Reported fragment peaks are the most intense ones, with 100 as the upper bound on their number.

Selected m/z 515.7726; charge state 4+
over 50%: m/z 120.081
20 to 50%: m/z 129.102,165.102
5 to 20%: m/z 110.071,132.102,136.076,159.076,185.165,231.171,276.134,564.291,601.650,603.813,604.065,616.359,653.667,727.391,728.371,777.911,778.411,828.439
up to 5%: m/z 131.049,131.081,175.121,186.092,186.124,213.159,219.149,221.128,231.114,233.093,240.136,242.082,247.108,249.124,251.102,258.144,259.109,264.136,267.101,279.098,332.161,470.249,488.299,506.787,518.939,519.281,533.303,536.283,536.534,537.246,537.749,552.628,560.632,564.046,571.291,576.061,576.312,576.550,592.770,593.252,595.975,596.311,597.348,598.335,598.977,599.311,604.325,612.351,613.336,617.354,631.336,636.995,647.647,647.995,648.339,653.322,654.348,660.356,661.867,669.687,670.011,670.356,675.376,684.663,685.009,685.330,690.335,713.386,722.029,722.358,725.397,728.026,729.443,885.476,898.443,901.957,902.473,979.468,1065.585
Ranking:
  TGVFTTMEKAGAHLQGGAKR - almost certain
Theoretical neutral mass: 2059.0633 Da; Intensity explained: 44%; Cleavages seen: 13 of 19; From protein: Glyceraldehyde-3-phosphate dehydrogenase (GAPDH, P04406); Position in protein: 99-118; Measured neutral mass: 2059.061 Da; Residues the ladder does not order: A10-H13, G16-K19
Fragment matches: 175.121 is y1, 488.299 is y5, 616.359 is y6, 729.443 is y7, 1065.585 is y11, 533.303 is y11++, 597.348 is y12++, 661.867 is y13++, 727.391 is y14++, 777.911 is y15++, 518.939 is y15+++, 828.439 is y16++, 552.628 is y16+++, 901.957 is y17++, 601.650 is y17+++, 653.667 is y19+++, 159.076 is b2, 258.144 is b3, 240.136 is b3-H2O, 131.081 is a2, 221.128 is internal-FT-CO, 231.114 is internal-FT-H2O, 249.124 is internal-FT, 110.071 is Imm-H, 120.081 is Imm-F, 778.411 is y15++ M+1

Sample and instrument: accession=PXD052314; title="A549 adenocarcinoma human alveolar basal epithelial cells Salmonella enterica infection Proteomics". Organisms in this study: Escherichia coli and Homo sapiens. The analysis was done without digesting the sample with a protease. Tandem mass spectra were obtained on Orbitrap Exploris 480 by means of HCD fragmentation.